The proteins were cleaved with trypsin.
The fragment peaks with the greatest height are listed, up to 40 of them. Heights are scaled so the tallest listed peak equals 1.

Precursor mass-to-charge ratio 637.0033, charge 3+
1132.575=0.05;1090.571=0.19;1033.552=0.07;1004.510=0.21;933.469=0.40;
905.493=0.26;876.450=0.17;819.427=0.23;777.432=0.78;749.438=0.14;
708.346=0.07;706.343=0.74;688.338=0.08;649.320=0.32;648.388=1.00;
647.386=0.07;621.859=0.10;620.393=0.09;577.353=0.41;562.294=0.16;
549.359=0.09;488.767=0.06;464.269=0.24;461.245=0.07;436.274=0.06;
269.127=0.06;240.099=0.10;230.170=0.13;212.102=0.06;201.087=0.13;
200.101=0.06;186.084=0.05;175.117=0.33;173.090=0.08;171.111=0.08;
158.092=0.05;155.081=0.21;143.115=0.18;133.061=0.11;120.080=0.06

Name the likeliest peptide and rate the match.
(tmt)-SFLAEQAGGLGSTGTQR [0.99]

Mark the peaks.
120.080 imm F | 158.092 y1-NH3 | 171.111 int. GL | 173.090 int. AE-CO | 175.117 y1 | 200.101 int. QA | 201.087 int. AE | 230.170 intact tag | 436.274 a2 | 461.245 y4 | 464.269 b2 | 549.359 a3 | 562.294 y5 | 577.353 b3 | 620.393 a4 | 648.388 b4 | 649.320 y6 | 688.338 y7-H2O | 706.343 y7 | 749.438 a5 | 777.432 b5 | 819.427 y8 | 876.450 y9 | 905.493 b6 | 933.469 y10 | 1004.510 y11 | 1033.552 b8 | 1090.571 b9 | 1132.575 y12

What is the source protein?
fructose-bisphosphatase (HaLaN_13288, A0A699Z2K5, Haematococcus lacustris), residues 347 to 363.

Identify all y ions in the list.
y1, y4, y5, y6, y7, y8, y9, y10, y11 and y12.